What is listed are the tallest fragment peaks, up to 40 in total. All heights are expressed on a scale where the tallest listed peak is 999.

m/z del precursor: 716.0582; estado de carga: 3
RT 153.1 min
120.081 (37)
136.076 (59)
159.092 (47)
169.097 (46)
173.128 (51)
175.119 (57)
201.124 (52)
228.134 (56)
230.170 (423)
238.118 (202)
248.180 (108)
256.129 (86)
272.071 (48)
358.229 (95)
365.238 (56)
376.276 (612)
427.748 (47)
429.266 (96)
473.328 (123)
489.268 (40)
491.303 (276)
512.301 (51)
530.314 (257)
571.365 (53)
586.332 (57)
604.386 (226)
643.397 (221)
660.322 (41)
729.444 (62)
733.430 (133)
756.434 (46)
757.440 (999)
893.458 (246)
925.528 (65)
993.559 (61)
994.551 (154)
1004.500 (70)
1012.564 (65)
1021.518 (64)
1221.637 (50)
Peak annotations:
* 376.28 = y1 +K[+229.1629]
* 491.30 = y2 +D
* 604.39 = y3 +L
* 733.43 = y4 +E
* 893.46 = y5 +C[+57.0215]
* 1021.52 = y6 +Q
* 1221.64 = y8 +SL
* 358.23 = b1 +[+229.1629]-Q
* 429.27 = b2 +A
* 530.31 = b3 +T
* 643.40 = b4 +L
* 757.44 = b5 +N
* 925.53 = b7 +PA
* 1012.56 = b8 +S
* 1004.50 = y6-NH3
* 512.30 = b3-H2O
* 994.55 = b8-H2O
* 729.44 = a5
* 169.10 = int(PA)
* 173.13 = int(SL-CO)
* 201.12 = int(SL)
* 228.13 = int(LN)
* 238.12 = int(PAS-H2O)
* 256.13 = int(PAS)
* 230.17 = whole tag
Possible peptides:
1) [+229.1629]-QATLNPASLQC[+57.0215]ELDK[+229.1629] (prob. 99%)
Mods: a TMT 6/10/11-plex tag on the N-terminus, carbamidomethylation on C11 and a TMT 6/10/11-plex tag on K15; Elemental formula: C86[13C]8H158N22[15N]2O30S; Calculated monoisotopic mass: 2145.1505 Da; Explained intensity: 84%; Bonds covered: 13 of 14; From protein: Membrane-spanning 4-domains subfamily A member 6A (MS4A6A, Q9H2W1); Residues: 139-153

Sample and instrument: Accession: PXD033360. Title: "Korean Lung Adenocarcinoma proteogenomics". Sampled organism(s): Homo sapiens. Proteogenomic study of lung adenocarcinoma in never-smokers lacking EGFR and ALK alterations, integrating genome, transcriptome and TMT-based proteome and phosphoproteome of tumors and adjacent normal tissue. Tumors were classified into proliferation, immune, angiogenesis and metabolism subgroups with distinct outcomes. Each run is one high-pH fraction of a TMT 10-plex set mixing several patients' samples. Sample conditions: material: lung tissue; clinical group: never-smoker lung adenocarcinoma without EGFR or ALK alteration; extract: tryptic peptides, high-pH reversed-phase fraction, global proteome; fraction: 14. Digestion protease: trypsin. Spectra were recorded on Q Exactive using HCD fragmentation.